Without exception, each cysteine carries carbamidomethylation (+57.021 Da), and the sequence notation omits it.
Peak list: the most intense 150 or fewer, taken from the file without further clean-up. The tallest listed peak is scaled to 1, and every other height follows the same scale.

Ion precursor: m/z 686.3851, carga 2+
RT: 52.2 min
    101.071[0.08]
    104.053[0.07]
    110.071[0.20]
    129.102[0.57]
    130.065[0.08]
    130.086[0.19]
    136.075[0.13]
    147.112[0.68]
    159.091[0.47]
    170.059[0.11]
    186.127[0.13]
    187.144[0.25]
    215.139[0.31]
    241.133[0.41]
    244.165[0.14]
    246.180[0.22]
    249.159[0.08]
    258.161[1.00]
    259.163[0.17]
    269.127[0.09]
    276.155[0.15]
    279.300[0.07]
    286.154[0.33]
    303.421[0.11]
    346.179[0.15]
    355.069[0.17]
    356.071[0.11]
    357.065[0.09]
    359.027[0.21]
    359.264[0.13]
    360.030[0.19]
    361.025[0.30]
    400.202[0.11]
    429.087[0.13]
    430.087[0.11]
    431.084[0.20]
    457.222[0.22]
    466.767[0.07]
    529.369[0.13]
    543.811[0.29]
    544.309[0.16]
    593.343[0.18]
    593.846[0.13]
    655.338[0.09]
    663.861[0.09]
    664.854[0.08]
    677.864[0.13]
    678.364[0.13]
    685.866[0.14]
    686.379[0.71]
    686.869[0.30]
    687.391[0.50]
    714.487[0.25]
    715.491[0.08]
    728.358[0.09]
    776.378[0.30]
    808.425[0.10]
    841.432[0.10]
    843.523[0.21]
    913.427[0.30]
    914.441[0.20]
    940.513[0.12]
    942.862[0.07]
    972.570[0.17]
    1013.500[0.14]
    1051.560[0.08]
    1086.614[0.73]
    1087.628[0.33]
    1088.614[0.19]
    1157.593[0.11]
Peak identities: 147.112 = y1 +K; 246.180 = y2 +V; 359.264 = y3 +L; 529.369 = y5 +AV; 714.487 = y7 +GK; 843.523 = y8 +E; 972.570 = y9 +E; 1086.614 = y10 +N; 543.811 = y10(2+); 593.343 = y11(2+) +V; 286.154 = b2 +WV; 1013.500 = b9; 129.102 = y1-H2O; 130.086 = y1-NH3; 258.161 = a2; 677.864 = precursor-NH3(2+); 686.379 = precursor(2+); 159.091 = Imm-W; 259.163 = a2+i; 544.309 = y10(2+)+i; 593.846 = y11(2+)+i; 678.364 = precursor-NH3(2+)+i; 715.491 = y7+i
Matches:
1. WVNEEGKAVLVK (prob. 99%)
Mods: none
Share of listed intensity explained: 48%
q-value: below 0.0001
Source protein: Catalase (BATR1942_17275, A0ABM5M2Q5)
Location: 235-246
Protein's organism: Bacillus atrophaeus

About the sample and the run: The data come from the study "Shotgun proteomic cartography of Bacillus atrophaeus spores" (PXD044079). Sample species: Bacillus atrophaeus ATCC 9372. Sample details: strain: ATCC 9372; material: spores; extract: SDS-PAGE single band, trypsin digest. Protease for the digest: trypsin. Acquisition instrument: Q Exactive HF.